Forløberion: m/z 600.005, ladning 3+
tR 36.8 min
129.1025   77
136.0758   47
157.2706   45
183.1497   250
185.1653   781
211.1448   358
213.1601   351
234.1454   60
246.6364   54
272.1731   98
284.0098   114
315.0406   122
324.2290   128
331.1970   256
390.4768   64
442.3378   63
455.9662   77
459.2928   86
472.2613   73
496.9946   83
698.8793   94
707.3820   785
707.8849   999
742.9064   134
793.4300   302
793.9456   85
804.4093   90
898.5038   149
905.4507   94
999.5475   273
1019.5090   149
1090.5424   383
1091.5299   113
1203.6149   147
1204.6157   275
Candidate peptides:
1. VLTAPLLANTTEDKPSK - 99%
Modified residues: none | Formula: C79H136N20O27 | Calculated mass: 1796.9884 Da | Bond coverage: 11 of 16 | Precursor neutral mass: 1796.993 Da | Order not shown by the fragments: V1-L2, P5-L6, T11-D13, S16-K17
Matched peaks:
234.1454  y2+
331.1970  y3+
459.2928  y4+
804.4093  y7+
905.4507  y8+
1019.5090  y9+
1090.5424  y10+
1203.6149  y11+
707.3820  y13++
742.9064  y14++
793.4300  y15++
213.1601  b2+
129.1025  y1-H2O+
698.8793  y13-NH3++
185.1653  a2+
183.1497  int PL-CO
211.1448  int PL
324.2290  int PLL
707.8849  y13++ iso1

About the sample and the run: Taxon: Homo sapiens. How were the ions fragmented? By HCD.